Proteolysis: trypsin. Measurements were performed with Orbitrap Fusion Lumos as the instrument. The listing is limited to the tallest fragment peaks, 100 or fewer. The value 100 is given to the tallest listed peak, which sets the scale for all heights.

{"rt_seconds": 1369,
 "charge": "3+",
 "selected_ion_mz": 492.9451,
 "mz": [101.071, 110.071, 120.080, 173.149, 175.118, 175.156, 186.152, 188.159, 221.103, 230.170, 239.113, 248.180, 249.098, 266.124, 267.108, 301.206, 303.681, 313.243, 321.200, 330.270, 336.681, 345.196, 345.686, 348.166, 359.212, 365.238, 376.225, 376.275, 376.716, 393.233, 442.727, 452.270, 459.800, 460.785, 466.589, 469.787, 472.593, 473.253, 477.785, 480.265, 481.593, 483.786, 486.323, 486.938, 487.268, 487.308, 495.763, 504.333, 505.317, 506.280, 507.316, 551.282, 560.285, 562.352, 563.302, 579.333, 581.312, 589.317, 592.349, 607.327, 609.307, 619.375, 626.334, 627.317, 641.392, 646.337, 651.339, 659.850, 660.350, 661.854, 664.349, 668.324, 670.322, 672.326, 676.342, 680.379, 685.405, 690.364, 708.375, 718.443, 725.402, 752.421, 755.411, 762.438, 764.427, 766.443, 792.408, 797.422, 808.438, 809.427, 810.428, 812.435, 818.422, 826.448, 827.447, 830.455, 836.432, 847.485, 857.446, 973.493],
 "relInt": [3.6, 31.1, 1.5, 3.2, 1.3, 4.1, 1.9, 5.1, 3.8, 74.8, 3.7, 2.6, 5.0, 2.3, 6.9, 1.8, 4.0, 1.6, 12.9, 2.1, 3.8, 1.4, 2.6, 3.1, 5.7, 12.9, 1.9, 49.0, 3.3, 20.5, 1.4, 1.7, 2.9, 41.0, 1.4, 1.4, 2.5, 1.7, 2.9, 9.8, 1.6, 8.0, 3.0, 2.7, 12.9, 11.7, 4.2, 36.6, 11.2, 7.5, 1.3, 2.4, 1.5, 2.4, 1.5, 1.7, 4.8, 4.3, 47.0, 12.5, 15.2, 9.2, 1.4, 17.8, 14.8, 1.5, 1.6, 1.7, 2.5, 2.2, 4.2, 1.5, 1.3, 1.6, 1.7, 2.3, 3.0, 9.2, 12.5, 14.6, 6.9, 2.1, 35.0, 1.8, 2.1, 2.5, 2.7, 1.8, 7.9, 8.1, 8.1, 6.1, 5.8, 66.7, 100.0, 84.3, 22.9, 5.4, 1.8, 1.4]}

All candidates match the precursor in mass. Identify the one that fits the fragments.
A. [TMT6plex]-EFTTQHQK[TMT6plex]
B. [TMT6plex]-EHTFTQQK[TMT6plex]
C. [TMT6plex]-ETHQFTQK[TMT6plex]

Answer: A, [TMT6plex]-EFTTQHQK[TMT6plex]. Per candidate, the matched b and y ions number 11 for A, 5 for B and 5 for C.

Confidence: 99%
Fragment annotation:
230.170  tag ion
376.275  y1
504.333  y2
110.071  imm(H)
836.432  b5
641.392  y3
487.268  p-NH3^3
321.200  y3^2
708.375  b4
607.327  b3
487.308  y2-NH3
690.364  b4-H2O
808.438  a5
506.280  b2
818.422  b5-H2O
359.212  b1
589.317  b3-H2O
101.071  imm(Q)
376.716  y4-NH3^2
486.323  y2-H2O
486.938  p-H2O^3
551.282  b7^2
680.379  a4
752.421  y4-NH3
579.333  a3
120.080  imm(F)
973.493  b6